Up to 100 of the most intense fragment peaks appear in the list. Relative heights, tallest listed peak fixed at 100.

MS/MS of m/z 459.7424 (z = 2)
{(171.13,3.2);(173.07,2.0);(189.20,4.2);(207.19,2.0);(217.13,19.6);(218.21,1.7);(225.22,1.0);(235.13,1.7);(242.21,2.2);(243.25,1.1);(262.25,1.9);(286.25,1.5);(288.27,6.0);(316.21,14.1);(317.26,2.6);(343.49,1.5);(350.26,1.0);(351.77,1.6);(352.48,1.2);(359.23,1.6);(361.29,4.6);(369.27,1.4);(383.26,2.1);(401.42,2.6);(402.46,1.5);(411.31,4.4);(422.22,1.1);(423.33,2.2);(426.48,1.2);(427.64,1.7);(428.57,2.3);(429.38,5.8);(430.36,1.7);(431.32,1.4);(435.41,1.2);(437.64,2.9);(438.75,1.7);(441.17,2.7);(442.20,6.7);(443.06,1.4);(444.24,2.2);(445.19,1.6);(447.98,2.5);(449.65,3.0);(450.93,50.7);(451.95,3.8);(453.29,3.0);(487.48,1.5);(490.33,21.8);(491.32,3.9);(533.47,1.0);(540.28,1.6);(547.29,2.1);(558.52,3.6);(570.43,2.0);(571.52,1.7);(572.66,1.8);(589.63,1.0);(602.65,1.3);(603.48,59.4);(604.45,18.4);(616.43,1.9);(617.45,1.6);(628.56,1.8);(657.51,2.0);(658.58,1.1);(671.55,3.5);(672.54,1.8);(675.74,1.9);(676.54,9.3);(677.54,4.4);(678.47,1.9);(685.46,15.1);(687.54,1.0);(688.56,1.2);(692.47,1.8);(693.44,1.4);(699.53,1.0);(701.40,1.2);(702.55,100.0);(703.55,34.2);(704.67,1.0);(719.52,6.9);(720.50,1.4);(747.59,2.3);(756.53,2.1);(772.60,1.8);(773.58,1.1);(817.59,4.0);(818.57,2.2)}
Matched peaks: 189.20: a2, 217.13: b2, 288.27: a3, 316.21: b3, 361.29: y3, 401.42: a4, 411.31: b4-H2O, 429.38: b4, 430.36: b4 iso1, 450.93: precursor-H2O 2+, 490.33: y4, 491.32: y4 iso1, 558.52: b5, 603.48: y5, 604.45: y5 iso1, 685.46: y6-NH3, 702.55: y6, 703.55: y6 iso1, 817.59: y7, 818.57: y7 iso1
Candidates:
1) TDVIEVDK (prob. 99%)
Modified residues: none
Formula: C39H67N9O16
Calculated monoisotopic mass: 917.4706 Da
Precursor mass error: -0.4 ppm
Share of listed intensity explained: 72%
Cleavages seen: 5 of 7
Organism: Selaginella moellendorffii
Residues the ladder does not order: V6-K8

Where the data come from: Sample: Selaginella moellendorffii. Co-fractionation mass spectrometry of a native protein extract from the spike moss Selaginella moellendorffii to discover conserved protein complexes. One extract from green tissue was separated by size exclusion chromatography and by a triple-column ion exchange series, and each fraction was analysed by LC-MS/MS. The sample: run type: fraction series; material: green tissue; extract: native protein extract, size exclusion chromatography; fraction: SEC fraction 04. Cleaved with trypsin. For these measurements the instrument was Orbitrap Fusion Lumos. Fragments were measured at unit resolution, so match them within 0.5 m/z.